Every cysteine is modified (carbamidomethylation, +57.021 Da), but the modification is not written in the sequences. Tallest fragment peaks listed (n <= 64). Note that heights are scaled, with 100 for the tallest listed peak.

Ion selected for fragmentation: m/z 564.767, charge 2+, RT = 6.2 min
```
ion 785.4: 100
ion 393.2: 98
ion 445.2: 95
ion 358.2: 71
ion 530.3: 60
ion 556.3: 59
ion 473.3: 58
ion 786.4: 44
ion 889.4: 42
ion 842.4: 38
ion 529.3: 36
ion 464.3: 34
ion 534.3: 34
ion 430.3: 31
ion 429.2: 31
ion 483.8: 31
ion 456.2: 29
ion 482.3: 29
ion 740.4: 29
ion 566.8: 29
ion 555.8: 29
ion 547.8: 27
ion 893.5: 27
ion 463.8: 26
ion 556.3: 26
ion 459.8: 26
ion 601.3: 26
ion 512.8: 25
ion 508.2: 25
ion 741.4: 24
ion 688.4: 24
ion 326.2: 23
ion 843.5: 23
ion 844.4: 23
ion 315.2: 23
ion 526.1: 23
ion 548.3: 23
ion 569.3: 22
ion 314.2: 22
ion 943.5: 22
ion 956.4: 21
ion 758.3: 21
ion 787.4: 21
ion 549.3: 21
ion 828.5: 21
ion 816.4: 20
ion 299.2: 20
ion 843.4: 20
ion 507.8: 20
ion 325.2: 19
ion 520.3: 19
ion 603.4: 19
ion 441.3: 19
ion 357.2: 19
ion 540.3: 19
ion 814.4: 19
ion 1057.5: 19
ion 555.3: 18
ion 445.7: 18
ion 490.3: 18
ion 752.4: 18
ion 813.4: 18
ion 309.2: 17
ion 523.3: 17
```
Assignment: ANTGPSATATTH (confidence 0.99)
Mods: none | Calculated mass: 1127.5207 Da | Explained intensity: 34% | Protein match: Protein HBT1 (HBT1, Q07653) | Residues: 228-239 | Protein's organism: Saccharomyces cerevisiae | Measured neutral mass: 1127.519 Da | Cleavage: one end was not made by the enzyme
Peak assignments: 326.2 -> b4-H2O; 358.2 -> y3; 393.2 -> y8++; 429.2 -> y4; 441.3 -> b5; 529.3 -> y11++; 530.3 -> y5; 555.8 -> p-H2O++; 601.3 -> y6; 688.4 -> y7; 785.4 -> y8; 786.4 -> y8 isotope; 842.4 -> y9; 843.4 -> y9 isotope; 943.5 -> y10; 1057.5 -> y11

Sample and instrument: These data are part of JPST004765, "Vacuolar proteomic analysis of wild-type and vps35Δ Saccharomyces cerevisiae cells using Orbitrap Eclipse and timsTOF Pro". Organism(s): Saccharomyces cerevisiae. The digestion used trypsin. The fragment scans are low resolution (about ±0.5 m/z).